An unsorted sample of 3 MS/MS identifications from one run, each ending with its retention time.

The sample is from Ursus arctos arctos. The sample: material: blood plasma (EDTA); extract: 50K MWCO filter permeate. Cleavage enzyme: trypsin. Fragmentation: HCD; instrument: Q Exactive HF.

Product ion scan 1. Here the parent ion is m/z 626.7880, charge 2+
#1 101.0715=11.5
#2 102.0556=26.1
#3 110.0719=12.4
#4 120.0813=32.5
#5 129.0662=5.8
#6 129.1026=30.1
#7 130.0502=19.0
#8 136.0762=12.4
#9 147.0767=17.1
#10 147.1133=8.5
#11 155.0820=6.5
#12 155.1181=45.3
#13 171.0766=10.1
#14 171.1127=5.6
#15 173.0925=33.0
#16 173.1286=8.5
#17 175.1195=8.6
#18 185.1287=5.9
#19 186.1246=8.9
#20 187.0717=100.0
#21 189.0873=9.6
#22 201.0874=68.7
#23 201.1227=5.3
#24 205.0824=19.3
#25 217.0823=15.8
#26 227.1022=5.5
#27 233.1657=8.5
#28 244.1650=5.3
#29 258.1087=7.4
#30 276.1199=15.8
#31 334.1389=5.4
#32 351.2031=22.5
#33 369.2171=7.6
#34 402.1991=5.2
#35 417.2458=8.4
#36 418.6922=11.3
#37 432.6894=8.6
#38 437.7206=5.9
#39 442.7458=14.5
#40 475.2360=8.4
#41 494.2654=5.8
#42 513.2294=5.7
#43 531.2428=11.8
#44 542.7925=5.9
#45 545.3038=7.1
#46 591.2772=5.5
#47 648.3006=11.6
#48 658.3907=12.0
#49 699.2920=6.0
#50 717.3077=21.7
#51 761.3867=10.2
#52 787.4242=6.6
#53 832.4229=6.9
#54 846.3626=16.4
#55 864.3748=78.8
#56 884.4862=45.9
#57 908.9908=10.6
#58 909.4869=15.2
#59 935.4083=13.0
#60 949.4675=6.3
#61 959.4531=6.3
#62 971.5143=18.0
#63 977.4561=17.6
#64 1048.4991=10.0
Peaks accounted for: 187.0717 (y2-H2O) | 864.3748 (b8) | 120.0813 (imm. F) | 102.0556 (imm. E) | 717.3077 (b7) | 205.0824 (y2) | 977.4561 (b9) | 846.3626 (b8-H2O) | 276.1199 (y3) | 217.0823 (b2) | 531.2428 (b5) | 1048.4991 (b10) | 189.0873 (a2) | 432.6894 (b8²⁺) | 258.1087 (y3-H2O) | 949.4675 (a9) | 959.4531 (b9-H2O) | 699.2920 (b7-H2O) | 513.2294 (b5-H2O) | 334.1389 (GEF internal) | 402.1991 (b4)
Peptide matches: {"TDGKEGEFIAEG": 0.99}
RT (min): 23.5

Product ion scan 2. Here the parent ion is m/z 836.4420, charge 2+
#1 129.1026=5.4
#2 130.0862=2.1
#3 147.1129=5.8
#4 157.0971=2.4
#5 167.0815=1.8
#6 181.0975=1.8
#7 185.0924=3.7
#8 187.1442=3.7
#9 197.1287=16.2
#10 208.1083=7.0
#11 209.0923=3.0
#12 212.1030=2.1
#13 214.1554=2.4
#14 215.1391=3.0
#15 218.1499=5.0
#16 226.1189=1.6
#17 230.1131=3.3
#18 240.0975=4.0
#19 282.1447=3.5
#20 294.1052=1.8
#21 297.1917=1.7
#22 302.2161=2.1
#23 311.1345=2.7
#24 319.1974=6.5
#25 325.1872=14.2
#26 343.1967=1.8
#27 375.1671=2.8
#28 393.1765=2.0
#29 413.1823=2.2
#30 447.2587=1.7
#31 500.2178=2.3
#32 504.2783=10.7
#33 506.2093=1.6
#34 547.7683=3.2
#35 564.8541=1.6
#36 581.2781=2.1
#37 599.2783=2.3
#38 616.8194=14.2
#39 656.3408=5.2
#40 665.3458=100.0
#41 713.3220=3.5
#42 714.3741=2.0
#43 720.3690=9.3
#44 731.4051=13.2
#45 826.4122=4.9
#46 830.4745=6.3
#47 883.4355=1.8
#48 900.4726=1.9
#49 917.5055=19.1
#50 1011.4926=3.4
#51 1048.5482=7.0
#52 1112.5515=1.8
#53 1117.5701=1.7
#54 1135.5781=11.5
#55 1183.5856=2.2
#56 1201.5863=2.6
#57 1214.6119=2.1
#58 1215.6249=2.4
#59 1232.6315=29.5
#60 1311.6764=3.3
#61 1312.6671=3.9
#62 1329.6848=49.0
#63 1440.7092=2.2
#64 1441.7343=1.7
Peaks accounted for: 665.3458 (y13²⁺) | 1329.6848 (y13) | 1232.6315 (y12) | 917.5055 (y9) | 197.1287 (b2-H2O) | 325.1872 (b3-H2O) | 616.8194 (y12²⁺) | 731.4051 (y7) | 1135.5781 (y11) | 504.2783 (y5) | 720.3690 (y14-H2O²⁺) | 1048.5482 (y10) | 319.1974 (y3) | 830.4745 (y8) | 147.1129 (y1) | 129.1026 (y1-H2O) | 656.3408 (y13-H2O²⁺) | 218.1499 (y2) | 1312.6671 (y13-NH3) | 187.1442 (a2) | 185.0924 (PS internal) | 282.1447 (PPS internal) | 230.1131 (TQ internal) | 1311.6764 (y13-H2O) | 215.1391 (b2) | 157.0971 (PS-CO internal) | 1215.6249 (y12-H2O iso1) | 500.2178 (PPSMS internal) | 1440.7092 (y14-NH3) | 413.1823 (PPSM internal) | 1214.6119 (y12-H2O) | 130.0862 (y1-NH3) | 212.1030 (TQ-H2O internal) | 714.3741 (y7-NH3) | 900.4726 (y9-NH3) | 167.0815 (PS-H2O internal) | 343.1967 (b3) | 447.2587 (y4) | 1117.5701 (y11-H2O) | 226.1189 (QP internal)
Peptide matches: {"LTQPPSMSVNLGQTAK": 0.99}
RT (min): 27.0

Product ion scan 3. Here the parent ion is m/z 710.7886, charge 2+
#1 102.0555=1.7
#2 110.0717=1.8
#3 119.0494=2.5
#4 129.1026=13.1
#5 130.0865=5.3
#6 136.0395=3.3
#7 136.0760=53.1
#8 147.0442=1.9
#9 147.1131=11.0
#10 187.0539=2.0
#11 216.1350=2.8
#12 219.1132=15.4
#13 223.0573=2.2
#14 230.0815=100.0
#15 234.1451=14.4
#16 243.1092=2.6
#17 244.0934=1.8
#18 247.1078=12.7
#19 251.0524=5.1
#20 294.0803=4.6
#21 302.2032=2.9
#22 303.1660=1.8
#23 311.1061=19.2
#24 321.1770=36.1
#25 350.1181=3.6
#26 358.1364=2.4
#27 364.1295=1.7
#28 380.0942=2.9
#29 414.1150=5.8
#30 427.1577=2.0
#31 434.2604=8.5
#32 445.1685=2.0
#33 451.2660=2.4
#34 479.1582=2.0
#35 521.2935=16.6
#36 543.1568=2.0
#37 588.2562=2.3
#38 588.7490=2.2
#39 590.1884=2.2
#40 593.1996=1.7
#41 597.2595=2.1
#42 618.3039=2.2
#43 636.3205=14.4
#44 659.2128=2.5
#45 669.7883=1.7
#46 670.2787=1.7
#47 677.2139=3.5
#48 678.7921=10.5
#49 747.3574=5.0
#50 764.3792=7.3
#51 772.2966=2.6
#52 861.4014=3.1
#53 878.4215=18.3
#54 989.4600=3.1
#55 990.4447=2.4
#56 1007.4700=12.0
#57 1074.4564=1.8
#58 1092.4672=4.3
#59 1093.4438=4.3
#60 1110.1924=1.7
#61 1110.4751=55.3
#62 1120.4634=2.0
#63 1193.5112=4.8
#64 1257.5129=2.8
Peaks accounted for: 1110.4751 (y10) | 136.0760 (imm. Y) | 321.1770 (y3) | 311.1061 (b2) | 878.4215 (y8) | 521.2935 (y5) | 636.3205 (y6) | 234.1451 (y2) | 129.1026 (y1-H2O) | 247.1078 (b2-CH4SO) | 1007.4700 (y9) | 147.1131 (y1) | 678.7921 (precursor-CH4SO²⁺) | 434.2604 (y4) | 764.3792 (y7) | 414.1150 (b3) | 130.0865 (y1-NH3) | 251.0524 (M[Oxidation]C internal) | 747.3574 (y7-NH3) | 1193.5112 (y11-CH4SO) | 1093.4438 (y10-NH3) | 1092.4672 (y10-H2O) | 350.1181 (b3-CH4SO) | 861.4014 (y8-NH3) | 989.4600 (y9-H2O) | 380.0942 (M[Oxidation]CE internal) | 1257.5129 (y11) | 216.1350 (y2-H2O) | 243.1092 (NQ internal) | 990.4447 (y9-NH3) | 358.1364 (NQD internal) | 223.0573 (M[Oxidation]C-CO internal) | 618.3039 (y6-H2O) | 543.1568 (b4) | 445.1685 (NQDS internal) | 479.1582 (b4-CH4SO) | 244.0934 (EN internal) | 303.1660 (y3-H2O) | 593.1996 (b5-CH4SO) | 102.0555 (imm. E)
Peptide matches: {"YM[Oxidation]CENQDSISSK": 0.99}
RT (min): 20.5